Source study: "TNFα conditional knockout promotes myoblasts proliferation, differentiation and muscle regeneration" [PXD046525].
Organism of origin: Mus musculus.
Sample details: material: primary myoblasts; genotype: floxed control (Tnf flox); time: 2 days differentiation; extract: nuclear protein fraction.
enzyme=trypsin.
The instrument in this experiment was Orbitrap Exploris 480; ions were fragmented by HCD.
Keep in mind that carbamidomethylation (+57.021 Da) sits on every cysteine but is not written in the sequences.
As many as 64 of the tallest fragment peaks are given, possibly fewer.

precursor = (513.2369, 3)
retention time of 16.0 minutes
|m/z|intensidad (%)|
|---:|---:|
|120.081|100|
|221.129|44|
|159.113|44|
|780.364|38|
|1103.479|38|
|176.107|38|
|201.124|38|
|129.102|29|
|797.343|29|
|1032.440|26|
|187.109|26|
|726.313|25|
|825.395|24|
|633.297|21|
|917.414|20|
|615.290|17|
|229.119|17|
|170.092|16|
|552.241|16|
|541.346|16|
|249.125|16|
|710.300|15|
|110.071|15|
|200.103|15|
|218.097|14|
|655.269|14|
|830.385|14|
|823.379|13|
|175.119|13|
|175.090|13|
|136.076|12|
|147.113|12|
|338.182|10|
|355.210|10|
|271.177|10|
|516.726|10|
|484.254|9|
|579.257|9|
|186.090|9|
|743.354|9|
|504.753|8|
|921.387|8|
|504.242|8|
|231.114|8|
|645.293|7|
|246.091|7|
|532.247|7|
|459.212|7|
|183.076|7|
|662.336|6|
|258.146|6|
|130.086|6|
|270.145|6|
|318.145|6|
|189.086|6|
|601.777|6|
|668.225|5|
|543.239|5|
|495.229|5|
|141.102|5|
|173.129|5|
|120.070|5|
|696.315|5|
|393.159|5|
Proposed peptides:
  FTSVADSSQMEHAK [0.99]
Modifications: none | Molecular formula: C64H100N18O24S | Intensity explained: 55% | Bonds covered: 11 of 13 | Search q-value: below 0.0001 | Protein: Nebulin-related-anchoring protein (Nrap, Q80XB4) | Protein's organism: Mus musculus
Ion assignments:
y(1) 147.113
y(3) 355.210
y(4) 484.254
y(5) 615.290
y(6) 743.354
y(7) 830.385
y(8) 917.414
y(8)++ 459.212
y(9) 1032.440
y(9)++ 516.726
y(10) 1103.479
y(10)++ 552.241
y(11)++ 601.777
y(12)++ 645.293
b(2) 249.125
y(1)-H2O 129.102
y(1)-NH3 130.086
y(2)-NH3 201.124
y(3)-NH3 338.182
y(10)-H2O++ 543.239
b(2)-H2O 231.114
b(3)-H2O 318.145
a(2) 221.129
internal-SV-CO 159.113
internal-SV 187.109
internal-TS 189.086
internal-SVA 258.146
imm H 110.071
imm F 120.081
Apparently also in the isolation window: NMFTNQDR (2+, m/z 513.23): y(1) 175.119, b(2) 246.091, b(3) 393.159, y(4) 532.247, y(5) 633.297, y(6) 780.364